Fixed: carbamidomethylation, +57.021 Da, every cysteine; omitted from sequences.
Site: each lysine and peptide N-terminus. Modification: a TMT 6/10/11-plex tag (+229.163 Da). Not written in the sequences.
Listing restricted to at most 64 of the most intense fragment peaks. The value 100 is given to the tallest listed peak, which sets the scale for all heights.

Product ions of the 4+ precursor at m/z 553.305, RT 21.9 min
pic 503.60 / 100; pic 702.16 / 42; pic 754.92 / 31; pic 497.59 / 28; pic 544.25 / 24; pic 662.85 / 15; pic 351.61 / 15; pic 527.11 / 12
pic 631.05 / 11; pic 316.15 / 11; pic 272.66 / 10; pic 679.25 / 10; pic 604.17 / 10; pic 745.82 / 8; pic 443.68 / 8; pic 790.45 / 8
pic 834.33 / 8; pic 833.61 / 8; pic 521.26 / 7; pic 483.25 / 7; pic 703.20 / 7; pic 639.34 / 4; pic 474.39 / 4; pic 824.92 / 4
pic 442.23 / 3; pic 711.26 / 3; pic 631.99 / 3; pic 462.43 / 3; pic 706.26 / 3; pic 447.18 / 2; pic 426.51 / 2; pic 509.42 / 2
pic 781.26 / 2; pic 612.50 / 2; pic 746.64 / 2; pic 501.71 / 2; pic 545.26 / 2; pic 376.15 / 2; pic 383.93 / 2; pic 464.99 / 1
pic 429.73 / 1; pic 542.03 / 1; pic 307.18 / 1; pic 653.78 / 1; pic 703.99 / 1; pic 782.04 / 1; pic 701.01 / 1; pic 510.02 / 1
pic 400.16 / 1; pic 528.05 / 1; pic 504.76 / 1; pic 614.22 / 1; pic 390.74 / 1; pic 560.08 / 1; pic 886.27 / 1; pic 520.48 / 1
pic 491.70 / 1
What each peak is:
447.18 → y2
544.25 → y3
272.66 → y3(2+)
662.85 → y11(2+)
706.26 → y12(2+)
503.60 → y13(3+)
631.05 → b4
443.68 → b7(2+)
711.26 → b12(2+)
834.33 → b15(2+)
316.15 → y4(2+) or b4(2+)
351.61 → y5(2+) or b5(2+)
527.11 → y3-NH3 or y14(3+)
702.16 → y5 or b5
745.82 → b13-H2O(2+) or y13-H2O(2+)
754.92 → y13(2+) or b13(2+)
790.45 → y14(2+) or b14(2+)
545.26 → y3 iso1
631.99 → b4 iso1
Rank 1: ENSAAPSPGRPQSASPAK, high, 99%
Theoretical neutral mass: 2209.1857 Da | Explained intensity: 71% | Cleavages seen: 7 of 17 | Protein match: Paralemmin-1 (Palm, Q9Z0P4)

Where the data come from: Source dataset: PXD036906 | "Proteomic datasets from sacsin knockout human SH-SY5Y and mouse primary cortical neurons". Sample origin: Mus musculus. Cleaved with trypsin. Fragmentation: CID. Fragment tolerance: 0.5 m/z.